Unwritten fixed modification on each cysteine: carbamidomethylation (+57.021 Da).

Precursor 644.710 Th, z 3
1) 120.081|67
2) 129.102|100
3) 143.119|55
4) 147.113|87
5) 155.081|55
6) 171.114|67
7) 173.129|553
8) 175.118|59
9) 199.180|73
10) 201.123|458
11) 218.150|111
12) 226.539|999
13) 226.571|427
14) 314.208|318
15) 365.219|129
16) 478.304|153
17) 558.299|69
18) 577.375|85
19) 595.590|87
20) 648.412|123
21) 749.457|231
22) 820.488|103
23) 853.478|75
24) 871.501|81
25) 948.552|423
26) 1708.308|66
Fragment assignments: 120.081: imm. F, 129.102: y1-H2O, 143.119: int GI-CO, 147.113: y1, 171.114: int GI, 173.129: a2, 201.123: b2, 218.150: y2, 314.208: b3, 365.219: y3, 478.304: y4, 577.375: y5, 648.412: y6, 749.457: y7, 820.488: y8, 853.478: b10-H2O, 871.501: b10, 948.552: y10
Shortlist:
#1 TVLITGASAGIGAATAVLFAK [99%]
Molecular formula: C88H150N22O26
Theoretical neutral mass: 1931.1092 Da
Matched intensity: 64%
Backbone bonds with an ion: 12 of 20
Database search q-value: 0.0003
Source protein: NAD-binding protein (FOMPIDRAFT_158881, S8ELN7)
Stretches of unproven order: T1-V2, I4-G10, G12-A13

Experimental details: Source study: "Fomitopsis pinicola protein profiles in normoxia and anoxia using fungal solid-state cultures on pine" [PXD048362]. Organism(s): Fomitopsis pinicola. The protease used was trypsin. Measurements were performed with Orbitrap Exploris 480 as the instrument.